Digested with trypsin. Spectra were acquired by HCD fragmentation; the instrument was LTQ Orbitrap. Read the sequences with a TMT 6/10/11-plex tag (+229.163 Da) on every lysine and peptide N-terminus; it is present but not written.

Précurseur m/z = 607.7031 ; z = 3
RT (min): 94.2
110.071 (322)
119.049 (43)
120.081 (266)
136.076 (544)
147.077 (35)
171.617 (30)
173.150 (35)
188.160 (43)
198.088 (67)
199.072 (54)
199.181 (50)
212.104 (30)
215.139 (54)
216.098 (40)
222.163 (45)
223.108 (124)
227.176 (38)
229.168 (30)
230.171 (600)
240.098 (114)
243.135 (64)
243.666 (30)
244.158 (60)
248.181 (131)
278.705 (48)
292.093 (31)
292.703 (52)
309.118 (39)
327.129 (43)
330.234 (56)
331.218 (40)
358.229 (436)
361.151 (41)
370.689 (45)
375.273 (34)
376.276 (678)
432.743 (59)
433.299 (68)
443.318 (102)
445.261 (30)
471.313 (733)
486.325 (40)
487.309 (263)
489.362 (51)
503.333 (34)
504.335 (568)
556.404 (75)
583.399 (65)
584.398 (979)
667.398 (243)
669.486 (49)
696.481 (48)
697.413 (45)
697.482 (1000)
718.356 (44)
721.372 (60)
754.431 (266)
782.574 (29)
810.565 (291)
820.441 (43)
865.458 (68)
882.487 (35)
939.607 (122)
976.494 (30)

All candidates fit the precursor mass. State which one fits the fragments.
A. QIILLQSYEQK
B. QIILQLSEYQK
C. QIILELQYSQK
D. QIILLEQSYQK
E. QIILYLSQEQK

Choose D, QIILLEQSYQK. A count of matched b and y ions gives 7 for A, 7 for B, 9 for C, 11 for D and 6 for E.

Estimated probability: 0.99
Peak assignments:
376.276 → y1
504.335 → y2
667.398 → y3
754.431 → y4
882.487 → y5
358.229 → b1
471.313 → b2
584.398 → b3
697.482 → b4
810.565 → b5
939.607 → b6
486.325 → y2-H2O
487.309 → y2-NH3
244.158 → y2-NH3^2
865.458 → y5-NH3
432.743 → y5-H2O^2
330.234 → a1
443.318 → a2
556.404 → a3
669.486 → a4
782.574 → a5
198.088 → QS-H2O internal
199.181 → II-CO internal
215.139 → LE-CO internal
216.098 → QS internal
227.176 → II internal
243.135 → LE internal
136.076 → immonium Y
230.171 → whole tag